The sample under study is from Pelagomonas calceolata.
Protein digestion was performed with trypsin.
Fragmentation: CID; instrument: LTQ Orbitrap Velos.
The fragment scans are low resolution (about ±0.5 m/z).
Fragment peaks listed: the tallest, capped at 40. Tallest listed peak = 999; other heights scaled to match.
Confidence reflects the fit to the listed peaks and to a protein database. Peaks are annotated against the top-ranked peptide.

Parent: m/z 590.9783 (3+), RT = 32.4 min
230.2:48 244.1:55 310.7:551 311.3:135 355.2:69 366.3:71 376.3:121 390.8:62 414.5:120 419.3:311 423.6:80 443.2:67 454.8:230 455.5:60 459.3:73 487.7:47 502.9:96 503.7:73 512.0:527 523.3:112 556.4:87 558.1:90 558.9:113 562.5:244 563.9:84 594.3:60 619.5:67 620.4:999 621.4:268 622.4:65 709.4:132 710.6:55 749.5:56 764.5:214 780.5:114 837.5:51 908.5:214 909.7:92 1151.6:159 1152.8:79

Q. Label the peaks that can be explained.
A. 620.4: y3, 310.7: y3^2, 512.0: b8^2, 419.3: b6^2, 621.4: y3 13C, 454.8: b7^2, 908.5: b7, 1151.6: b9, 709.4: b4, 376.3: y1, 780.5: b5, 523.3: y2, 502.9: b8-18^2, 909.7: b7 13C, 1152.8: b9 13C, 355.2: b4^2, 390.8: b5^2, 594.3: b3, 749.5: y4, 710.6: b4 13C, 837.5: b6

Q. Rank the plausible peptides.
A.
1. [TMT6plex]-HNLDAGANEPM[Oxidation]K[TMT6plex] [high]

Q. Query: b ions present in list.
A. b3, b4, b5, b6, b7, b8 and b9.